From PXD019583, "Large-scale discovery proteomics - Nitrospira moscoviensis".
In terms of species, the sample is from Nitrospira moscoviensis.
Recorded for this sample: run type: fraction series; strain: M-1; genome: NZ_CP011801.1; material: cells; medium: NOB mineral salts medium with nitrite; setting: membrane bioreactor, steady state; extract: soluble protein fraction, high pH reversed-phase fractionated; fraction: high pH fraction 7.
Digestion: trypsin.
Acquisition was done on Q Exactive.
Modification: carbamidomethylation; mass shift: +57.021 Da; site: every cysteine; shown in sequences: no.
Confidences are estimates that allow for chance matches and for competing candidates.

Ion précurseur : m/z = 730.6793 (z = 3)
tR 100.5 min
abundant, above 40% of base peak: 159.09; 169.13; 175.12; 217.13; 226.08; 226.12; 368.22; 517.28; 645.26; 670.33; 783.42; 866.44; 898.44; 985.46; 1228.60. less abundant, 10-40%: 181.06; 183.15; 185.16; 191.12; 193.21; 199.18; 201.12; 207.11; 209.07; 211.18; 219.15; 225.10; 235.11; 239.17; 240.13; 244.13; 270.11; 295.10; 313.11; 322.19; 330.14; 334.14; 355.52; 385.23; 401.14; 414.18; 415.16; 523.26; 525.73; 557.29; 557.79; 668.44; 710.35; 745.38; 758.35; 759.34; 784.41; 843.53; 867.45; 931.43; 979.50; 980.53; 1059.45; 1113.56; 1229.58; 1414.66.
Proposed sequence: QNSFADLWDKSDIFNSFR (99%)
Formula: C99H140N26O31 | Monoisotopic mass: 2189.0178 Da | Taxon: Nitrospira moscoviensis
Peaks accounted for:
| m/z | ion |
|---|---|
| 159.09 | immonium W |
| 985.46 | y8 |
| 175.12 | y1 |
| 783.42 | y6 |
| 670.33 | y5 |
| 898.44 | y7 |
| 1228.60 | y10 |
| 645.26 | b6-H2O |
| 226.08 | b2-NH3 |
| 523.26 | y4 |
| 225.10 | b2-H2O |
| 1113.56 | y9 |
| 1414.66 | y11 |
| 758.35 | b7-H2O |
| 207.11 | internal SF-CO |
| 235.11 | internal SF |
| 1059.45 | b9-H2O |
| 313.11 | b3-NH3 |
| 334.14 | internal FAD |
| 557.79 | y9++ iso1 |
| 557.29 | y9++ |
| 322.19 | y2 |
| 244.13 | internal DK |
| 330.14 | b3 |